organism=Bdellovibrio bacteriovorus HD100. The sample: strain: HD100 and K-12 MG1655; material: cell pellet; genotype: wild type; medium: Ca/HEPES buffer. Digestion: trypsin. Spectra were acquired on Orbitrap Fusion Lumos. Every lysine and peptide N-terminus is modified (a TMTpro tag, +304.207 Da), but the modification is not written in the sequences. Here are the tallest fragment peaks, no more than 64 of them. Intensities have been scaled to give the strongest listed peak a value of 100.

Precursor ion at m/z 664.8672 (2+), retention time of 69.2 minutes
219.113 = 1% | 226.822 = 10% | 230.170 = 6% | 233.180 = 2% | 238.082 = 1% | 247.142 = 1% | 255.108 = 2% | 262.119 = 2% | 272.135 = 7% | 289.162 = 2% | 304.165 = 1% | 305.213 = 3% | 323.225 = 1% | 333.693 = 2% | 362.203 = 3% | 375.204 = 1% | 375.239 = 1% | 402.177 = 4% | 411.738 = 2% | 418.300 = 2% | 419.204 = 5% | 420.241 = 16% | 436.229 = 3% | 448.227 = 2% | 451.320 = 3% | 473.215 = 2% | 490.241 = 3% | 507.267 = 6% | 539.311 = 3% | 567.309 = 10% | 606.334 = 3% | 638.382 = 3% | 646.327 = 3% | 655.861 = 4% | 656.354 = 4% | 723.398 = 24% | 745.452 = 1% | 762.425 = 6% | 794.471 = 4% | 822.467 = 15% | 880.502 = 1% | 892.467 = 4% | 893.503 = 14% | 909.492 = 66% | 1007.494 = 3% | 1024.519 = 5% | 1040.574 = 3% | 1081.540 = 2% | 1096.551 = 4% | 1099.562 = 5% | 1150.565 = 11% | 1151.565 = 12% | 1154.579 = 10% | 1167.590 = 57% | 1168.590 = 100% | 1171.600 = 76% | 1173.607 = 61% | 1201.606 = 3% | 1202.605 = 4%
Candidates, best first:
1. DFVGVAFNR: 0.99
Modified residues: only the fixed ones
Calculated mass: 1327.7209 Da
Mass error: -0.8 ppm
Intensity explained: 34%
Cleavages seen: 6 of 8
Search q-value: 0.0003
Protein match: Alpha-beta hydrolase superfamily protein (Bd0201, Q6MR93)
Residues: 155-163
Observed mass: 1327.720 Da
Residues whose order the peaks leave open: V3-G4, N8-R9
Peak identities: 289.16 y2+; 436.23 y3+; 507.27 y4+; 606.33 y5+; 762.43 y7+; 909.49 y8+; 420.24 b1+; 567.31 b2+; 723.40 b4+; 822.47 b5+; 893.50 b6+; 1040.57 b7+; 272.14 y2-NH3+; 419.20 y3-NH3+; 490.24 y4-NH3+; 646.33 y6-NH3+; 892.47 y8-NH3+; 539.31 a2+; 638.38 a3+; 794.47 a5+; 655.86 prec-H2O++; 656.35 prec-NH3++; 304.17 int FVG; 375.20 int GVAF; 305.21 cleaved tag